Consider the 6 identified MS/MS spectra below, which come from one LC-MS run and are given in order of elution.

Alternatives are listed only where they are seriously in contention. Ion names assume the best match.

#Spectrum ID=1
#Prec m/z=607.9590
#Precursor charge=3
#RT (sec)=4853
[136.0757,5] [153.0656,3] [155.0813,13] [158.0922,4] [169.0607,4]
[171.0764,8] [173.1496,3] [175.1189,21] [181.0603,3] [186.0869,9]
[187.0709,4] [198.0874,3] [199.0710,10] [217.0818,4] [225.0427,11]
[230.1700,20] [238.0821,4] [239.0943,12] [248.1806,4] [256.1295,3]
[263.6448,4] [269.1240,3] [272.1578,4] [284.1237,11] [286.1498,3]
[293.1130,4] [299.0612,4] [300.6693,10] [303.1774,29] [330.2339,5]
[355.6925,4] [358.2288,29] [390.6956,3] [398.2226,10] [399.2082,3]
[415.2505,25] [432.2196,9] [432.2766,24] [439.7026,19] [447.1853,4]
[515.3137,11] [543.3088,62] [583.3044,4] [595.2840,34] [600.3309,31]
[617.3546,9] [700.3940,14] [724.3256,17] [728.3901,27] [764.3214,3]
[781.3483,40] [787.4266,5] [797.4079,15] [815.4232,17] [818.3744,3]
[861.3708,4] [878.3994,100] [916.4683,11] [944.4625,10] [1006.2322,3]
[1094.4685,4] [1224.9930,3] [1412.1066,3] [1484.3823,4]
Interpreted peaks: y1 175.1189 | y2 303.1774 | y3 432.2196 | y4 595.2840 | y5 724.3256 | y6 781.3483 | y7 878.3994 | y7^2 439.7026 | y9 1094.4685 | b1 358.2288 | b2 415.2505 | b3 543.3088 | b4 600.3309 | b5 728.3901 | b6 815.4232 | b7 944.4625 | y1-NH3 158.0922 | y2-NH3 286.1498 | y6-NH3 764.3214 | y7-NH3 861.3708 | b2-NH3 398.2226 | b4-NH3 583.3044 | b6-H2O 797.4079 | a1 330.2339 | a3 515.3137 | a5 700.3940 | a6 787.4266 | a7 916.4683 | int. PG 155.0813 | int. GE-H2O 169.0607 | int. GQ 186.0869 | int. GE 187.0709 | int. SE-H2O 199.0710 | int. SE 217.0818 | int. EPG 284.1237 | int. EY 293.1130 | int. PGEY 447.1853 | imm Y 136.0757 | intact tag 230.1700
First choice: (tmt)-QGQGQSEPGEYEQR [confident, 99%]

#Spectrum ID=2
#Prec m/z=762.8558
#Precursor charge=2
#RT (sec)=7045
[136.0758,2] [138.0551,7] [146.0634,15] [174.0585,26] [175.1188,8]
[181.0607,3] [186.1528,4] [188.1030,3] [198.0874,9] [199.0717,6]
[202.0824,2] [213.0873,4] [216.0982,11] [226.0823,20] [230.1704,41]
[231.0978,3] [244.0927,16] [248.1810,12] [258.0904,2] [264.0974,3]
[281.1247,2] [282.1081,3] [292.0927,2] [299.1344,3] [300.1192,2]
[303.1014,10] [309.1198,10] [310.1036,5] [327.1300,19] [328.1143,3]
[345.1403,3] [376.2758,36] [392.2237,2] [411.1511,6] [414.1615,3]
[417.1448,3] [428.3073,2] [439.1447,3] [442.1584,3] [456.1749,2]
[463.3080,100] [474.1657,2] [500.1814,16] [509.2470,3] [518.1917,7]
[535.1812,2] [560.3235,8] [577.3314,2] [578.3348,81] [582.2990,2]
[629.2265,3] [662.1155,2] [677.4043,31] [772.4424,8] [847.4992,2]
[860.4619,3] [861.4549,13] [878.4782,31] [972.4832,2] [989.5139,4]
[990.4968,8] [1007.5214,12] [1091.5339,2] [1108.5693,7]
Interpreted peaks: y1 376.2758 | y2 463.3080 | y3 578.3348 | y4 677.4043 | y6 878.4782 | y7 1007.5214 | y8 1108.5693 | b1 174.0585 | b2 303.1014 | b3 417.1448 | b4 518.1917 | y3-H2O 560.3235 | y6-H2O 860.4619 | y6-NH3 861.4549 | y7-H2O 989.5139 | y7-NH3 990.4968 | y8-NH3 1091.5339 | b4-H2O 500.1814 | b5-H2O 629.2265 | a1 146.0634 | int. NT-CO 188.1030 | int. NT-H2O 198.0874 | int. NS 202.0824 | int. TE-H2O 213.0873 | int. NT 216.0982 | int. EN-H2O 226.0823 | int. TE 231.0978 | int. EN 244.0927 | int. ENT-H2O 327.1300 | int. ENT 345.1403 | intact tag 230.1704
First choice: (ac)-MENTENSVDSK(tmt) [confident, 99%]

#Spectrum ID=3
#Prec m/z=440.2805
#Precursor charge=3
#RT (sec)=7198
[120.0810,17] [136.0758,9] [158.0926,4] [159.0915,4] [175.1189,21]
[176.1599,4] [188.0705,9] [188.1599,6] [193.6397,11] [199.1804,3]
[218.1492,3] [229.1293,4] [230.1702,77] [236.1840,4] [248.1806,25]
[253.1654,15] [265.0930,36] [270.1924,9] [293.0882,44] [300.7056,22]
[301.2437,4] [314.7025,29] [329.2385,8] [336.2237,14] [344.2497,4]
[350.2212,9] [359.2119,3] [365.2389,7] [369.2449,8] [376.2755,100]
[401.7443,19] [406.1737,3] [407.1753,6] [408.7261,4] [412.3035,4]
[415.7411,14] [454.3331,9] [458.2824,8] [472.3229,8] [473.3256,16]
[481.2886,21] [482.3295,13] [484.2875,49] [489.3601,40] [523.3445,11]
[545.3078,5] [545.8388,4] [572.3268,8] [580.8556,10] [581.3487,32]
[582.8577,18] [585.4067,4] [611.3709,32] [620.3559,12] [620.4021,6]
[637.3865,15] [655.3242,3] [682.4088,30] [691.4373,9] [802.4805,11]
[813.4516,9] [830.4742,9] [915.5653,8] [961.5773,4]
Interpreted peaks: y1 376.2755 | y2 489.3601 | y3 620.4021 | y4 691.4373 | b1^2 193.6397 | b3^2 314.7025 | b4^2 350.2212 | b5 830.4742 | b5^2 415.7411 | y6-H2O^2 458.2824 | b2-NH3 482.3295 | b3-NH3 611.3709 | b4-NH3 682.4088 | b5-NH3 813.4516 | a5 802.4805 | intact tag 230.1702
First choice: (tmt)-RLEAMLK(tmt) [confident, 99%]

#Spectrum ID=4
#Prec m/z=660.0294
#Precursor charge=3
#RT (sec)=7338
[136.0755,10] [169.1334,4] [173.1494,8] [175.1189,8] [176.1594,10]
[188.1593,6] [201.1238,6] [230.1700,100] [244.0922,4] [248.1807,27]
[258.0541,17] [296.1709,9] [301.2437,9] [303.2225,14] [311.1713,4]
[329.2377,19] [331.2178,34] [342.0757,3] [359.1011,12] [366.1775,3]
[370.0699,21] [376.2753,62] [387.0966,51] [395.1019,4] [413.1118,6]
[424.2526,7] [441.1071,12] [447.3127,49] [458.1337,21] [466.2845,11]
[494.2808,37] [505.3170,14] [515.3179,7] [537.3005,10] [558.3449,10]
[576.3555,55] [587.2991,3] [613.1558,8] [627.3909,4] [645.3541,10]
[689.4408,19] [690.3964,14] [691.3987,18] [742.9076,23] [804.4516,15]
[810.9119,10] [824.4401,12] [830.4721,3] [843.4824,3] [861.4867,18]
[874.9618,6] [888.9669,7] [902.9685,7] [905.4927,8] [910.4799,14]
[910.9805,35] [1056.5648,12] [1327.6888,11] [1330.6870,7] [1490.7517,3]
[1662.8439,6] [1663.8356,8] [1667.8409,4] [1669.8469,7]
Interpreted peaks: y1 376.2753 | y2 505.3170 | y3 691.3987 | y4^2 424.2526 | y6^2 537.3005 | y10^2 742.9076 | y11^2 824.4401 | b1 331.2178 | b2 494.2808 | b4 690.3964 | b5 804.4516 | b6 905.4927 | y4-NH3 830.4721 | y6-NH3 1056.5648 | a1 303.2225 | a2 466.2845 | int. PVN 311.1713 | imm Y 136.0755 | intact tag 230.1700
First choice: (tmt)-TYPVNTPERWEK(tmt) [confident, 99%]

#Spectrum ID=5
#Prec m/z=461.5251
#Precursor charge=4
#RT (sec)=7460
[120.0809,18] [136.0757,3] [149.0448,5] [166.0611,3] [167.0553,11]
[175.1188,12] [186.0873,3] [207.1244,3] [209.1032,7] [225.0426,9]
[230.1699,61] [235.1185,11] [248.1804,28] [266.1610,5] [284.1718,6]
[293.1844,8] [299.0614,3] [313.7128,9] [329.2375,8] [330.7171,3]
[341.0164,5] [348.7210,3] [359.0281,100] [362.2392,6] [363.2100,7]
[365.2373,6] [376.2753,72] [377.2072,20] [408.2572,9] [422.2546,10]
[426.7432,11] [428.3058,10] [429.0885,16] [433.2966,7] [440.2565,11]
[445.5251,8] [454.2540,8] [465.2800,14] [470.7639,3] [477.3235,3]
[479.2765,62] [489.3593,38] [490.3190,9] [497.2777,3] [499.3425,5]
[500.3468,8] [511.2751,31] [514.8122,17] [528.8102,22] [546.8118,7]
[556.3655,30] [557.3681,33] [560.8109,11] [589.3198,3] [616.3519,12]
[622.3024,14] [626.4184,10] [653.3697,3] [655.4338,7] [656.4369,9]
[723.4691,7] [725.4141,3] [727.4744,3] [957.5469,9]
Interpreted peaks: y1 376.2753 | y2 489.3593 | y3 626.4184 | y3^2 313.7128 | y4 723.4691 | y4^2 362.2392 | b5^2 454.2540 | b6^2 511.2751 | b7^2 560.8109 | b6-CH4SO 957.5469 | p-CH4SO^4 445.5251 | imm F 120.0809 | intact tag 230.1699
First choice: (tmt)-RM(ox)LNFNVPHIK(tmt) [confident, 98%]

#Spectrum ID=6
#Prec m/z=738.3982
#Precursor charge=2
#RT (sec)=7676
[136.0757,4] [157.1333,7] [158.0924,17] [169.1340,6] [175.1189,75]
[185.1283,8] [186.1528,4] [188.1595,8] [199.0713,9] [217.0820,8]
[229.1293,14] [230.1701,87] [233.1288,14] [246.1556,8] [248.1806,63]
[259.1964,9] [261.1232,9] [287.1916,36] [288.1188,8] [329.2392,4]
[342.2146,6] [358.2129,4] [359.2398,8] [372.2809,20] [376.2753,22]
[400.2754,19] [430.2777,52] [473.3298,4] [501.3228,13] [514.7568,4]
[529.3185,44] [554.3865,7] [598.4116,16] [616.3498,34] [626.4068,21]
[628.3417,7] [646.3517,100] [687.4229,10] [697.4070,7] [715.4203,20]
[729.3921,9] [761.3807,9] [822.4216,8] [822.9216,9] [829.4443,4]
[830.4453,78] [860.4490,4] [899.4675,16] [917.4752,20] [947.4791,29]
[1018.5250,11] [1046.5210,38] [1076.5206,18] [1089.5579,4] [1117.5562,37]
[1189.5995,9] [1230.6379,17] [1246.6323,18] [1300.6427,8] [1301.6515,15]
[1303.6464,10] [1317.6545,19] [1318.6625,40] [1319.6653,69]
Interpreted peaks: y1 175.1189 | y2 246.1556 | y3 359.2398 | y4 430.2777 | y6 646.3517 | y7 761.3807 | y8 860.4490 | y9 947.4791 | y10 1076.5206 | y11 1189.5995 | b1 287.1916 | b2 400.2754 | b3 529.3185 | b4 616.3498 | b5 715.4203 | b6 830.4453 | b7 917.4752 | b8 1046.5210 | b9 1117.5562 | b10 1230.6379 | y1-NH3 158.0924 | y2-NH3 229.1293 | y3-NH3 342.2146 | y6-H2O 628.3417 | b5-H2O 697.4070 | b7-H2O 899.4675 | a1 259.1964 | a2 372.2809 | a3 501.3228 | a5 687.4229 | a8 1018.5250 | a9 1089.5579 | p-H2O^2 729.3921 | int. AL-CO 157.1333 | int. AL 185.1283 | int. ES-H2O 199.0713 | int. ES 217.0820 | int. SEA 288.1188 | intact tag 230.1701
First choice: (tmt)-GLESVDSEALAR [confident, 99%]

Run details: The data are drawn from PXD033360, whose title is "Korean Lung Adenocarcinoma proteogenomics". Sample origin: Homo sapiens. Sample details: material: lung tissue; clinical group: never-smoker lung adenocarcinoma without EGFR or ALK alteration; extract: tryptic peptides, high-pH reversed-phase fraction, global proteome; fraction: 20. The digesting enzyme was trypsin. Fragment spectra were generated by HCD and measured on Q Exactive.